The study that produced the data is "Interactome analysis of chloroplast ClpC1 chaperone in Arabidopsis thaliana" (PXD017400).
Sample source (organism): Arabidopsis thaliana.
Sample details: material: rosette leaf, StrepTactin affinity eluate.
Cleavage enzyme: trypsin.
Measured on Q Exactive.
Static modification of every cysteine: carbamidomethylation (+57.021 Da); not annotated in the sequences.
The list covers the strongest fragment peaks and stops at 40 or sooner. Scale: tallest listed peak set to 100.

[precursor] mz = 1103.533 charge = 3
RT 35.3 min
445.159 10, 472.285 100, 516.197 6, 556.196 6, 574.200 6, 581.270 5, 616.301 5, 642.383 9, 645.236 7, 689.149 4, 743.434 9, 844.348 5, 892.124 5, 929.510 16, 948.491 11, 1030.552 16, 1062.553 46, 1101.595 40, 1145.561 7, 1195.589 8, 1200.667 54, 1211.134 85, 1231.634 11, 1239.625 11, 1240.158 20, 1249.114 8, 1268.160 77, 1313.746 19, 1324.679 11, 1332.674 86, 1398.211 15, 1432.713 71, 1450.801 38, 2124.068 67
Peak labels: 472.285 y4; 642.383 y6 +GI; 743.434 y7 +T; 929.510 y8 +W; 1030.552 y9 +T; 1101.595 y10 +A; 1200.667 y11 +V; 1313.746 y12 +I; 1450.801 y13 +H; 2124.068 y19; 1062.553 y19²⁺; 1211.134 y22²⁺ +PTV; 1239.625 y23²⁺ +G; 1268.160 y24²⁺ +G; 1332.674 y25²⁺ +E; 1432.713 y27²⁺ +AE; 445.159 b4; 516.197 b5 +A; 645.236 b6 +E
Likeliest peptide: AEN[Deamidated]EAEEGGPTVTESDIQHIVATWTGIPVEK - 0.90
Mods: deamidation on N3
Theoretical neutral mass: 3307.5732 Da
Cleavages seen: 16 of 30
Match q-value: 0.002